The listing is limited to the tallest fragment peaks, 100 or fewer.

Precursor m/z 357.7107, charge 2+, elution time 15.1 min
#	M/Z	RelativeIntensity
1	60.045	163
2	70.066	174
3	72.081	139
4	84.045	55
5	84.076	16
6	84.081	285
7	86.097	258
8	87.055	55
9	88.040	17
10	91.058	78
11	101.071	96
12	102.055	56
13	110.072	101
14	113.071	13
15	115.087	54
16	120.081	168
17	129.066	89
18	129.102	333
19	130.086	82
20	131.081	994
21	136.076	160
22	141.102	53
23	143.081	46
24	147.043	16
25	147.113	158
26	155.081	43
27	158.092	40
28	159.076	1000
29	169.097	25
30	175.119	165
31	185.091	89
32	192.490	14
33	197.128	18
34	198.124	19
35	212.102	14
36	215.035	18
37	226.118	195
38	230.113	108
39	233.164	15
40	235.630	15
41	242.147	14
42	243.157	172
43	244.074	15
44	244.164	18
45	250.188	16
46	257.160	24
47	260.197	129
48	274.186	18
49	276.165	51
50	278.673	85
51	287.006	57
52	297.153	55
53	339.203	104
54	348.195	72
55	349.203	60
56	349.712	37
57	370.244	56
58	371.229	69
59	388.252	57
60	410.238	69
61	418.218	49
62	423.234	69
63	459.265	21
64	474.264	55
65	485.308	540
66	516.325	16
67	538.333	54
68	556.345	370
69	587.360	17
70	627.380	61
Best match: SAAPQLK
Assignment confidence: 99%
Other possibilities: none in contention
PTMs: none | Elemental formula: C31H55N9O10 | Precursor mass error: -0.5 ppm | Explained intensity: 75% | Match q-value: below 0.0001 | Taxon: Nasonia vitripennis | Observed mass: 713.407 Da | Residues whose order the peaks leave open: none
Fragment ions: b2 159.076, a2 131.081, y4 485.308, y5 556.345, y1-H2O 129.102, K-NH3 immonium 84.081, L/I immonium 86.097, int PQ 226.118, P immonium 70.066, y4 2+ 243.157, a1 60.045, y1 147.113, y2 260.197, b3 230.113, int PQL 339.203, Q immonium 101.071, y5 2+ 278.673, y1-NH3 130.086, int APQL 410.238, y3-NH3 371.229, y6 627.380, y3 388.252, y3-H2O 370.244, Q-NH3 immonium 84.045, int APQ 297.153, int AA-CO 115.087, int AP-CO 141.102, int AA 143.081, int AP 169.097, int PQ-CO 198.124, int QL 242.147, b3-H2O 212.102

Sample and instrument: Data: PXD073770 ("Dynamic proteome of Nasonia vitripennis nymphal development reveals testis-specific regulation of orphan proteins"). The material is from Nasonia vitripennis. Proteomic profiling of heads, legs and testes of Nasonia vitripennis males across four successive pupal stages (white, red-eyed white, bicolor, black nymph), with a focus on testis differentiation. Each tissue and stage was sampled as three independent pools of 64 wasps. enzyme=trypsin. Instrument for these spectra: Q Exactive HF.